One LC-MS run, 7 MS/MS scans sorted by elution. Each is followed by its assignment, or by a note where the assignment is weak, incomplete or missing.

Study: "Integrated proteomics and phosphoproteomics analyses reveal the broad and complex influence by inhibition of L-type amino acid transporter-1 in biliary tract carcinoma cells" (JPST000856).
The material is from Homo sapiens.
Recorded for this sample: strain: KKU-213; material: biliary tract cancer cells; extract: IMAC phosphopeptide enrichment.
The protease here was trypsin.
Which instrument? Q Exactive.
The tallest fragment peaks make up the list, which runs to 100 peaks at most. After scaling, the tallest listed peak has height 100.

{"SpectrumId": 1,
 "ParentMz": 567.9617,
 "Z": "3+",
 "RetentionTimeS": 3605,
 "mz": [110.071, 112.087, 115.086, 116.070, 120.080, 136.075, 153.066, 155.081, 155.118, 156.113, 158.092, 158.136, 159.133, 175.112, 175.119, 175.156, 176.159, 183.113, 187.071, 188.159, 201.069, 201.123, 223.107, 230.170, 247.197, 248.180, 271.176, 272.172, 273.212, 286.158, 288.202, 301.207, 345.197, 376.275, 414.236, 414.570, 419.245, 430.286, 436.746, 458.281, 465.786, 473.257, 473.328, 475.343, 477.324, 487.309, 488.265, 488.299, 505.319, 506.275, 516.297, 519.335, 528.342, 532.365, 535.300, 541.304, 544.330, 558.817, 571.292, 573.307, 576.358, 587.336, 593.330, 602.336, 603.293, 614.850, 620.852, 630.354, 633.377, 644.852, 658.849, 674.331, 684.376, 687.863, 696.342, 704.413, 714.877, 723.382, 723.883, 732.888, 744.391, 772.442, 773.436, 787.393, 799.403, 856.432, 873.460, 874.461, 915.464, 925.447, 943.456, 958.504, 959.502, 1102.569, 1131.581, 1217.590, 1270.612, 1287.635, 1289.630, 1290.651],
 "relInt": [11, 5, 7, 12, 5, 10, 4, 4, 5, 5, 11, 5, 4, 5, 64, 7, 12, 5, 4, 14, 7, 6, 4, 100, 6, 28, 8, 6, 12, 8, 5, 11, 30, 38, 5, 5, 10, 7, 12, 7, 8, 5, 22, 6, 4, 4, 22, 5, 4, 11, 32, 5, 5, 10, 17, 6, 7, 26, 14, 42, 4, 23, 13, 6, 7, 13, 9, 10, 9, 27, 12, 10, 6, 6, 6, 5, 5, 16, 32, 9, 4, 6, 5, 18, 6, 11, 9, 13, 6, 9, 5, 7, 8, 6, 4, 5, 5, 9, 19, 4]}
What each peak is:
- 175.119: y1 +R
- 288.202: y2 +I
- 419.245: y3 +M
- 345.197: b1 +[TMT6plex]-D
- 458.281: b2 +L
- 573.307: b3 +D
- 465.786: b4^2 +K[TMT6plex]
- 558.817: b6^2 +AD
- 158.092: y1-NH3
- 271.176: y2-NH3
- 488.265: y4-H3PO4
- 603.293: y5-H3PO4
- 674.331: y6-H3PO4
- 516.297: y7-H3PO4^2
- 630.354: y9-H3PO4^2
- 593.330: b7-H3PO4^2
- 658.849: b8-H3PO4^2
- 430.286: a2
- 535.300: precursor-H3PO4^3
- 544.330: internal-DK[TMT6plex]A
- 112.087: immonium R-NH3
- 230.170: whole tag
Hits:
  [TMT6plex]-DLDK[TMT6plex]ADS[Phospho]MIR: 0.99
Calculated monoisotopic mass: 1700.8574 Da; Intensity explained: 39%; Neutral mass: 1700.863 Da; Residues whose order the peaks leave open: A5-D6

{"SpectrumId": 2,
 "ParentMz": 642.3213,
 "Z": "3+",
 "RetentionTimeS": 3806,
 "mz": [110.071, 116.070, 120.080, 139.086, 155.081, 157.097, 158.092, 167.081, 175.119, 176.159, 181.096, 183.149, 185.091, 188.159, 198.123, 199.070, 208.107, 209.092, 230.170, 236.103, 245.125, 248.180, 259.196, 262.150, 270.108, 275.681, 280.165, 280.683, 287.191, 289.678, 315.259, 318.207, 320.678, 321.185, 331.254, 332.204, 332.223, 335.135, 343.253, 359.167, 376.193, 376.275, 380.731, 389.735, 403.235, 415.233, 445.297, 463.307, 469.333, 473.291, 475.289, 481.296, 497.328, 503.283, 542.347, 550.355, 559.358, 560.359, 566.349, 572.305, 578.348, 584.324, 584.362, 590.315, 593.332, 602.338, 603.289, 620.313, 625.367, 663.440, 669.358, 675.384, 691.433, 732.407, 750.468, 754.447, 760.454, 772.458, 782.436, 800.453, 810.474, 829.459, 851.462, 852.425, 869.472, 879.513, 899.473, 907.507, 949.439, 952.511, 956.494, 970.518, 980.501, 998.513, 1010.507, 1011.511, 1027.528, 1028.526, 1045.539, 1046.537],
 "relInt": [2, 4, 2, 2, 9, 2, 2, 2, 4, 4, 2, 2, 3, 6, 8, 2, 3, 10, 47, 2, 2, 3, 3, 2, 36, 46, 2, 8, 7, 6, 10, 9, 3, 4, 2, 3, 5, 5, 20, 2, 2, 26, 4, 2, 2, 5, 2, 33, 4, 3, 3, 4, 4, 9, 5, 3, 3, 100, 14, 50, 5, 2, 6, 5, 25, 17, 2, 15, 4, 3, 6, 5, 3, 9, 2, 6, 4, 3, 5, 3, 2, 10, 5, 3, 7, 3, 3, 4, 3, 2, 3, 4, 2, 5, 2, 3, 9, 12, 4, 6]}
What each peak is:
- 376.275: y1 +K[TMT6plex]
- 463.307: y2 +S
- 560.359: y3 +P
- 280.683: y3^2
- 675.384: y4 +D
- 732.407: y5 +G
- 829.459: y6 +P
- 415.233: y6^2
- 1045.539: y8 +SE
- 343.253: b1 +[TMT6plex]-L
- 503.283: b2 +C[Carbamidomethyl]
- 445.297: y2-H2O
- 542.347: y3-H2O
- 1027.528: y8-H2O
- 572.305: b3-H3PO4
- 669.358: b4-H3PO4
- 782.436: b5-H3PO4
- 869.472: b6-H3PO4
- 949.439: b6-H2O
- 998.513: b7-H3PO4
- 315.259: a1
- 475.289: a2
- 155.081: internal-PG
- 157.097: internal-PS-CO
- 167.081: internal-PS-H2O
- 185.091: internal-PS
- 270.108: internal-PGD
- 230.170: whole tag
Hits:
  [TMT6plex]-LC[Carbamidomethyl]S[Phospho]PLSEPGDPSK[TMT6plex]: 0.80
  [TMT6plex]-LC[Carbamidomethyl]SPLS[Phospho]EPGDPSK[TMT6plex]: 0.15
The peaks do not settle the modification site.
Neutral mass: 1923.942 Da

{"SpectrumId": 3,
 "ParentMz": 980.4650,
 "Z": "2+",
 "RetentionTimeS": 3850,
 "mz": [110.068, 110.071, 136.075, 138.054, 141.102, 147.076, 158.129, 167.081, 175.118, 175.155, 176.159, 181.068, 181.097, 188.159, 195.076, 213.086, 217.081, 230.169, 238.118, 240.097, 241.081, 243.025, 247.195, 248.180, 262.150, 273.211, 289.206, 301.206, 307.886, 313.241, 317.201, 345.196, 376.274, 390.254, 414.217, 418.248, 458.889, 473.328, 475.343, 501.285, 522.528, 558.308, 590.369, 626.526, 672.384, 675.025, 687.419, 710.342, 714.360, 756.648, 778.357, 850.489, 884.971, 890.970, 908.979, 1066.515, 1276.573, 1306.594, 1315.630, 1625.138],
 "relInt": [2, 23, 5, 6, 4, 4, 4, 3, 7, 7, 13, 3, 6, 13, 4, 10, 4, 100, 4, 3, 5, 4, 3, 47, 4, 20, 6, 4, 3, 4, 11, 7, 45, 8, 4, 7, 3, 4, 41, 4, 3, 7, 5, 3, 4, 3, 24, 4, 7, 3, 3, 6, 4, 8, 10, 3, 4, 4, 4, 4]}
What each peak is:
- 376.274: y1 +K[TMT6plex]
- 475.343: y2 +V
- 590.369: y3 +D
- 687.419: y4 +P
- 850.489: y5 +Y
- 317.201: b1 +[TMT6plex]-S
- 418.248: b2 +T
- 501.285: b3-CH4SO
- 558.308: b4-CH4SO
- 778.357: b6-H3PO4
- 289.206: a1
- 390.254: a2
- 136.075: immonium Y
- 230.169: whole tag
Hits:
  [TMT6plex]-STM[Oxidation]GS[Phospho]SFSYPDVK[TMT6plex]: 0.50
  [TMT6plex]-STM[Oxidation]GSS[Phospho]FSYPDVK[TMT6plex]: 0.30
  [TMT6plex]-STM[Oxidation]GSSFS[Phospho]YPDVK[TMT6plex]: 0.15
The peaks do not settle the modification site.
Neutral mass: 1958.915 Da

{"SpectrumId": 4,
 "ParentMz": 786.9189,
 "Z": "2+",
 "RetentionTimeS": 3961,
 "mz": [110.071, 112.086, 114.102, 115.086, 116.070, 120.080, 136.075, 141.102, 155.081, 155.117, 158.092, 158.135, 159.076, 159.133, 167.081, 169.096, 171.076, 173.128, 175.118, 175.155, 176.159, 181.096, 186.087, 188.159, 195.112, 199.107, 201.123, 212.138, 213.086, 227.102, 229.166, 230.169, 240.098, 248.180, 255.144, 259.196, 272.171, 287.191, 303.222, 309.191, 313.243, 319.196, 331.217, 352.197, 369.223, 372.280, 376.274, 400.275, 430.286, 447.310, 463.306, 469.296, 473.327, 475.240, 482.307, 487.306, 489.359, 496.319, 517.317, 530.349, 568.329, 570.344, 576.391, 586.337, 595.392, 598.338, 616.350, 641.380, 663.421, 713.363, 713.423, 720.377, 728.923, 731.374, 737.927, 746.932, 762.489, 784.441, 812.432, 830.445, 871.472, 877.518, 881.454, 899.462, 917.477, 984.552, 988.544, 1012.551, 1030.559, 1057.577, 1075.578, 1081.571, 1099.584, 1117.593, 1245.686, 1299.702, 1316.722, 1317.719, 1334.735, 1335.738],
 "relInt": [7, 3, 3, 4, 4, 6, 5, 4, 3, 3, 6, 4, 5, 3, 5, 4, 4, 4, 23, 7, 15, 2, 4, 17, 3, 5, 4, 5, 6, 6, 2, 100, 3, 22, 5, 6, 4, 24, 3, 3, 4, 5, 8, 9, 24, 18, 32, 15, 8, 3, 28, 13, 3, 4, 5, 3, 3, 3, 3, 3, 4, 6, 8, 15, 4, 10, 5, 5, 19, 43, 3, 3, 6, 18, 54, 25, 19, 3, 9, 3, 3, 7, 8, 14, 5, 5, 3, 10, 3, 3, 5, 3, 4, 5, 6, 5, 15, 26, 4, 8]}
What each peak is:
- 376.274: y1 +K[TMT6plex]
- 463.306: y2 +S
- 576.391: y3 +I
- 663.421: y4 +S
- 762.489: y5 +V
- 877.518: y6 +D
- 287.191: b1 +[TMT6plex]-G
- 400.275: b2 +L
- 988.544: y7-H2O
- 1075.578: y8-H3PO4
- 469.296: b3-H3PO4
- 598.338: b4-H3PO4
- 713.363: b5-H3PO4
- 812.432: b6-H3PO4
- 899.462: b7-H3PO4
- 1012.551: b8-H3PO4
- 1099.584: b9-H3PO4
- 259.196: a1
- 372.280: a2
- 737.927: precursor-H3PO4^2
- 230.169: whole tag
Hits:
  [TMT6plex]-GLS[Phospho]EDVSISK[TMT6plex]: 0.99
Calculated monoisotopic mass: 1571.8213 Da; Intensity explained: 47%; Neutral mass: 1571.823 Da; Residues whose order the peaks leave open: S3-E4

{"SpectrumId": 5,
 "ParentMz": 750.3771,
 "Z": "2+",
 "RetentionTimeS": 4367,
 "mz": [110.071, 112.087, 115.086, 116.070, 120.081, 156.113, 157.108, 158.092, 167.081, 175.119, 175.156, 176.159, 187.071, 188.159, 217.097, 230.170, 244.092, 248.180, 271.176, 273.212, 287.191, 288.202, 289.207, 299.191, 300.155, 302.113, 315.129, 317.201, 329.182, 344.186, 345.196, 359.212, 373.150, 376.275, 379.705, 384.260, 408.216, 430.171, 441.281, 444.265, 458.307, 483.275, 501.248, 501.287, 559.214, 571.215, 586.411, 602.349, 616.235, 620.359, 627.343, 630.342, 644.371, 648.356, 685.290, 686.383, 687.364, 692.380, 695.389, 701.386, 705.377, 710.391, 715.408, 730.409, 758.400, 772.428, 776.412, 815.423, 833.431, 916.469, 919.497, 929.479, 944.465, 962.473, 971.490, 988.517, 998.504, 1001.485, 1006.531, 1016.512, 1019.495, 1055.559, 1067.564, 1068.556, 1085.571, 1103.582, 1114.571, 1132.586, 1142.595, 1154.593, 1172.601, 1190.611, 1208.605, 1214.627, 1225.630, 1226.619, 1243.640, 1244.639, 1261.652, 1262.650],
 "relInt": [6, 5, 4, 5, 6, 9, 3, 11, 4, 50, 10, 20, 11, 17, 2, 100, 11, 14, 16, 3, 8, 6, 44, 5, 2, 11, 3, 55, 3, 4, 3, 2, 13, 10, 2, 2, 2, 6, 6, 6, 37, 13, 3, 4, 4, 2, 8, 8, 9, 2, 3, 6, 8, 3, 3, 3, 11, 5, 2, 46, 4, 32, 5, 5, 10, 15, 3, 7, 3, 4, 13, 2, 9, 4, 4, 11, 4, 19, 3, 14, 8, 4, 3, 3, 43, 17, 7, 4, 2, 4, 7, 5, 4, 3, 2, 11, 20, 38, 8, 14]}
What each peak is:
- 175.119: y1 +R
- 288.202: y2 +L
- 458.307: y4 +GL
- 644.371: y6 +GE
- 715.408: y7 +A
- 772.428: y8 +G
- 919.497: y9 +F
- 317.201: b1 +[TMT6plex]-S
- 157.108: y1-H2O
- 158.092: y1-NH3
- 271.176: y2-NH3
- 384.260: y3-NH3
- 441.281: y4-NH3
- 627.343: y6-NH3
- 988.517: y10-H3PO4
- 1085.571: y11-H3PO4
- 483.275: b3-H3PO4
- 630.342: b4-H3PO4
- 687.364: b5-H3PO4
- 758.400: b6-H3PO4
- 815.423: b7-H3PO4
- 944.465: b8-H3PO4
- 1001.485: b9-H3PO4
- 1114.571: b10-H3PO4
- 289.207: a1
- 701.386: precursor-H3PO4^2
- 187.071: internal-GE
- 244.092: internal-GEG
- 300.155: internal-EGL
- 315.129: internal-GAGE
- 112.087: immonium R-NH3
- 120.081: immonium F
- 230.170: whole tag
Hits:
  [TMT6plex]-SPS[Phospho]FGAGEGLLR: 0.60
  [TMT6plex]-S[Phospho]PSFGAGEGLLR: 0.40
The peaks do not settle the modification site.
Neutral mass: 1498.740 Da

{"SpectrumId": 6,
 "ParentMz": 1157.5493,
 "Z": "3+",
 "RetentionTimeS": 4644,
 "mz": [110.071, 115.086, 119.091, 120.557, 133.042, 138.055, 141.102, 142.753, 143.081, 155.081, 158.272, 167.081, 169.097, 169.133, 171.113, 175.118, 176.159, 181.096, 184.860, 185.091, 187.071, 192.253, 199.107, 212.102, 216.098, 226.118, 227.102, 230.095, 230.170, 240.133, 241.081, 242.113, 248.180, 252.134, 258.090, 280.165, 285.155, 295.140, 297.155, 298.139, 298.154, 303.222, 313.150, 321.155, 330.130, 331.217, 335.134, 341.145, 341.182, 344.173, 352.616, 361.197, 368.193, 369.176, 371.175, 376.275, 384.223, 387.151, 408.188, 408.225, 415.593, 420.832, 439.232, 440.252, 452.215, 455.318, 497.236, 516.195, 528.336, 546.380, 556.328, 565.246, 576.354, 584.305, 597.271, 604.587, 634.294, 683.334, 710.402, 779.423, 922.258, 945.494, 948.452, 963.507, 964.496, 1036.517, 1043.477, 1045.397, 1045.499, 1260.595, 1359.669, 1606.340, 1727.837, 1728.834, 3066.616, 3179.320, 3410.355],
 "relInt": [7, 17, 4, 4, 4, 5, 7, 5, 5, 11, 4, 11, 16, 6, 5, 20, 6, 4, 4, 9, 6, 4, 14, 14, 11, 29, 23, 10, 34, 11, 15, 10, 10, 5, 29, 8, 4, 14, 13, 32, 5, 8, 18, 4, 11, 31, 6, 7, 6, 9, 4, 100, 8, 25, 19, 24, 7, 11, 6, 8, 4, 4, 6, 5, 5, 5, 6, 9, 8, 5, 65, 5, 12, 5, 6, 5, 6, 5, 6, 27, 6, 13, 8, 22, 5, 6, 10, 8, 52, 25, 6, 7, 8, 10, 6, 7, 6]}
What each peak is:
- 175.118: y1 +R
- 361.197: y2 +W
- 634.294: y5 +ASD
- 948.452: y9
- 1045.499: y10 +P
- 1260.595: y12 +SQ
- 1359.669: y13 +V
- 1727.837: y17
- 331.217: b1 +[TMT6plex]-T
- 556.328: b3 +PQ
- 710.402: b5 +PG
- 344.173: y2-NH3
- 779.423: b6-H3PO4
- 963.507: b8-H3PO4
- 1043.477: b8-H2O
- 303.222: a1
- 528.336: a3
- 216.098: internal-GSA
- 242.113: internal-PGS
- 295.140: internal-PNT-H2O
- 298.139: internal-PEA
- 313.150: internal-PNT
- 369.176: internal-PEAA
- 371.175: internal-PC[Carbamidomethyl]L
- 497.236: internal-PSPNT
- 597.271: internal-PC[Carbamidomethyl]LPE
- 133.042: immonium C(cam)
- 230.170: whole tag
- 1728.834: y17 isotope
Hits:
  [TMT6plex]-TPQPGS[Phospho]PSPNTPC[Carbamidomethyl]LPEAAVSQPGSAVASDWR: 0.80
  [TMT6plex]-TPQPGSPS[Phospho]PNTPC[Carbamidomethyl]LPEAAVSQPGSAVASDWR: 0.10
  something unlisted: 0.10
The peaks do not settle the modification site.
Neutral mass: 3469.626 Da

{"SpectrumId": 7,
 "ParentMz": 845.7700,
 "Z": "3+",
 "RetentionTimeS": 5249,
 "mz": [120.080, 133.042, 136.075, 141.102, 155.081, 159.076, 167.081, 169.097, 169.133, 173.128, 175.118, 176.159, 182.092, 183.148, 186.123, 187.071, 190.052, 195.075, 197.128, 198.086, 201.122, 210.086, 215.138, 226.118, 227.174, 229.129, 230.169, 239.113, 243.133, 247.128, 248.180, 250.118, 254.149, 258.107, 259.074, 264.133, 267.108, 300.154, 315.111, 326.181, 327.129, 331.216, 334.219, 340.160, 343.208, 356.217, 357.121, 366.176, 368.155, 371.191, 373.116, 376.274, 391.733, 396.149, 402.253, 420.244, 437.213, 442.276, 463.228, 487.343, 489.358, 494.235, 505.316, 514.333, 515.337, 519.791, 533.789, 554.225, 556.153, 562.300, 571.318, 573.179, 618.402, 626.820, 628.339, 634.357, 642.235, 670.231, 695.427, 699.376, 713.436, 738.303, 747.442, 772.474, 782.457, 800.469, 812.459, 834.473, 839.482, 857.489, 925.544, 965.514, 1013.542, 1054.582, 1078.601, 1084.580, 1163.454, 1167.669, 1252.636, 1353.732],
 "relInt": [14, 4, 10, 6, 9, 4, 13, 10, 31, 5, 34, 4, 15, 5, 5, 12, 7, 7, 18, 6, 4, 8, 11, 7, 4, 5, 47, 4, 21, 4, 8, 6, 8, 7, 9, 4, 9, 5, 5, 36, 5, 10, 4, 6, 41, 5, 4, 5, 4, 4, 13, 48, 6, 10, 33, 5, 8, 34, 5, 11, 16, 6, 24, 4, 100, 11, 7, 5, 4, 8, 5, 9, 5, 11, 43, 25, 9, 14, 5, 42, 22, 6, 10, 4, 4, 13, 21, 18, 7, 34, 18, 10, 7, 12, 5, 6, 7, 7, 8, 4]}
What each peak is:
- 175.118: y1 +R
- 343.208: y3 +PA
- 442.276: y4 +V
- 571.318: y5 +E
- 628.339: y6 +G
- 699.376: y7 +A
- 812.459: y8 +L
- 925.544: y9 +L
- 1054.582: y10 +E
- 1167.669: y11 +L
- 1353.732: y13 +GE
- 331.216: b1 +[TMT6plex]-T
- 402.253: b2 +A
- 515.337: b3 +L
- 713.436: b5 +PT
- 800.469: b6 +S
- 857.489: b7 +G
- 229.129: y2-NH3
- 326.181: y3-NH3
- 695.427: b5-H2O
- 782.457: b6-H2O
- 839.482: b7-H2O
- 1013.542: b9-H3PO4
- 1084.580: b10-H3PO4
- 487.343: a3
- 772.474: a6
- 141.102: internal-PA-CO
- 159.076: internal-SA
- 169.097: internal-PA
- 169.133: internal-VP-CO
- 187.071: internal-GE
- 197.128: internal-VP
- 215.138: internal-EL-CO
- 227.174: internal-LL
- 243.133: internal-EL
- 258.107: internal-AGE
- 300.154: internal-GEL
- 356.217: internal-LEL
- 371.191: internal-AGEL
- 230.169: whole tag
Hits:
  [TMT6plex]-TALPTSGS[Phospho]SAGELELLAGEVPAR: 0.55
  [TMT6plex]-TALPTSGSS[Phospho]AGELELLAGEVPAR: 0.45
The peaks do not settle the modification site.
Neutral mass: 2534.288 Da